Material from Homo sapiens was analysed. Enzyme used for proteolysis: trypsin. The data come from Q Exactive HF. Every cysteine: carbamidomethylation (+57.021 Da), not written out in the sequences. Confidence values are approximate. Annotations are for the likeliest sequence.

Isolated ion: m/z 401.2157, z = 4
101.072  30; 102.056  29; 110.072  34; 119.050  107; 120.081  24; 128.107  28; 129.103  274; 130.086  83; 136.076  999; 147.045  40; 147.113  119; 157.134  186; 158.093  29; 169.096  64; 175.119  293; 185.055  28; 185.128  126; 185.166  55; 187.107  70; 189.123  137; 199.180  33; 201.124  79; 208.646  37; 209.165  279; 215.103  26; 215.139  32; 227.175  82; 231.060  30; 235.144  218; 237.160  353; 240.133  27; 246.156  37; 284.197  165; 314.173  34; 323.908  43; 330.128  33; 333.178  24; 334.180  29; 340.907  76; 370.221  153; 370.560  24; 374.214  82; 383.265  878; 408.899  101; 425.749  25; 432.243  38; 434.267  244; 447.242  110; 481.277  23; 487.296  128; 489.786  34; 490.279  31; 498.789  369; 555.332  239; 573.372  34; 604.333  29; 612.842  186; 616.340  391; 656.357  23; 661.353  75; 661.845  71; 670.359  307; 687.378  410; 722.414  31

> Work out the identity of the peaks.
175.119 is y1, 370.221 is y6^2, 434.267 is y7^2, 498.789 is y8^2, 555.332 is y9^2, 370.560 is y9^3, 612.842 is y10^2, 408.899 is y10^3, 670.359 is y11^2, 447.242 is y11^3, 158.093 is y1-NH3, 722.414 is y6-NH3, 489.786 is y8-H2O^2, 490.279 is y8-NH3^2, 604.333 is y10-NH3^2, 661.353 is y11-H2O^2, 661.845 is y11-NH3^2, 235.144 is a2, 187.107 is internal VD-CO, 215.103 is internal VD, 215.139 is internal TL, 231.060 is internal DD, 330.128 is internal VDD, 102.056 is immonium E, 110.072 is immonium H, 136.076 is immonium Y

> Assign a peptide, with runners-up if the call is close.
YVDDIEKGHTLRR
How sure: 99%

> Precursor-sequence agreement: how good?
Compared with the calculated m/z (401.2153), the error amounts to +1.0 ppm.